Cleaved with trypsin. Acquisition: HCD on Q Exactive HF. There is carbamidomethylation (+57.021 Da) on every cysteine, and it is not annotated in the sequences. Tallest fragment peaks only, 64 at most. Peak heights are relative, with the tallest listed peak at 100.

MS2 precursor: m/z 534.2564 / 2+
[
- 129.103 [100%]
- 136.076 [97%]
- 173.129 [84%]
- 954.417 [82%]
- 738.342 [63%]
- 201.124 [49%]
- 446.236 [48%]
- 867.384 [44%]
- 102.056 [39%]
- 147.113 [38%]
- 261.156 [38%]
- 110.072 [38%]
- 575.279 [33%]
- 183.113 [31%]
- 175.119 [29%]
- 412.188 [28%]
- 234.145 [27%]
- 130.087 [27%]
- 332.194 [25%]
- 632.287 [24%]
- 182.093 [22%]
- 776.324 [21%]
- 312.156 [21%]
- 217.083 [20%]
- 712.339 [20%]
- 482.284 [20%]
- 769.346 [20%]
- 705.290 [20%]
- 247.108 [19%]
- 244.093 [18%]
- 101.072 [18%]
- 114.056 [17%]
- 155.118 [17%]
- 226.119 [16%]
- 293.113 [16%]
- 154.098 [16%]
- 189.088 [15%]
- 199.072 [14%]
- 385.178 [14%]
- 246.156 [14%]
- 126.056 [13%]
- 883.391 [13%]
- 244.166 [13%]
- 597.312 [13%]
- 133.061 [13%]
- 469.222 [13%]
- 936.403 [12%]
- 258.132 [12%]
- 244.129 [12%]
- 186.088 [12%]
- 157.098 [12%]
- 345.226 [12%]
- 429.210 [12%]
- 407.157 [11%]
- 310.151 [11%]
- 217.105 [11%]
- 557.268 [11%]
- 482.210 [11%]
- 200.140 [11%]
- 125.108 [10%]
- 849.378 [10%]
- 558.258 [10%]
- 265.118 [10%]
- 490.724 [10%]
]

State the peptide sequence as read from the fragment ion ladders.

In neutral form, the 2+ precursor at m/z 534.2564 has a mass of 1066.498 Da.

y series, read from the C-terminus, starting from water plus a proton (19.018):
y1 147.113: +128.095 = K
y2 261.156: +114.043 = N
y3 332.194: +71.038 = A
y4 446.236: +114.042 = N
y5 575.279: +129.043 = E
y6 738.342: +163.063 = Y
y7 867.384: +129.042 = E
y8 954.417: +87.033 = S
Between the last y ion and the whole peptide (MH+): 113.09 = L/I

Assigned peptide LSEYENANK, theoretical mass 1066.493 Da. The mass differences alone cannot distinguish L from I.

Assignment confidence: very strong
Fragment assignments: {"102.06": "imm. E", "129.10": "y1-H2O", "130.09": "y1-NH3", "136.08": "imm. Y", "147.11": "y1", "173.13": "a2", "183.11": "b2-H2O", "186.09": "internal NA", "189.09": "internal SE-CO", "199.07": "internal SE-H2O", "201.12": "b2", "217.08": "internal SE", "244.09": "internal EN", "244.13": "y2-NH3", "261.16": "y2", "265.12": "internal EY-CO", "293.11": "internal EY", "312.16": "b3-H2O", "332.19": "y3", "407.16": "internal YEN", "429.21": "y4-NH3", "446.24": "y4", "557.27": "y5-H2O", "558.26": "y5-NH3", "575.28": "y5", "738.34": "y6", "849.38": "y7-H2O", "867.38": "y7", "936.40": "y8-H2O", "954.42": "y8"}